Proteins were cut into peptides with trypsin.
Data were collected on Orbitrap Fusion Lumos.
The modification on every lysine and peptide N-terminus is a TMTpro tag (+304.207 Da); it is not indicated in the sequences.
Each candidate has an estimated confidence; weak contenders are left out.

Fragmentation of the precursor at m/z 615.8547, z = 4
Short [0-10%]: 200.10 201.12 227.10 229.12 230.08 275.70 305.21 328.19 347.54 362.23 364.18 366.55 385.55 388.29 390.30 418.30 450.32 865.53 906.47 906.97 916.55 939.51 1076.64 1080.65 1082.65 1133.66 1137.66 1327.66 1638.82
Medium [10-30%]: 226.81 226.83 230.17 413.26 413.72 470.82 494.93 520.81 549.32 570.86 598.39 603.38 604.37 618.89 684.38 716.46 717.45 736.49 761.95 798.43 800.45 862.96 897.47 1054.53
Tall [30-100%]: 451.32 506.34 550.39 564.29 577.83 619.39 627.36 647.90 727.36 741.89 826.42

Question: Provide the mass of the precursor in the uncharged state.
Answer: 2459.390 Da, i.e. (m/z − 1.00728) × 4.

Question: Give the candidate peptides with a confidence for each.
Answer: GMDKGGVNDLESVVK, confident

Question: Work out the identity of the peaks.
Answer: 451.32 [y1], 550.39 [y2], 275.70 [y2++], 736.49 [y4], 865.53 [y5], 362.23 [b1], 520.81 [b4++], 549.32 [b5++], 577.83 [b6++], 627.36 [b7++], 684.38 [b8++], 741.89 [b9++], 798.43 [b10++], 862.96 [b11++], 906.47 [b12++], 897.47 [b12-H2O++], 305.21 [intact tag], 906.97 [b12++ 13C]

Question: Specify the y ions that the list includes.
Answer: y1, y2, y4 and y5.

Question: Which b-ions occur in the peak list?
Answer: b1, b4, b5, b6, b7, b8, b9, b10, b11 and b12.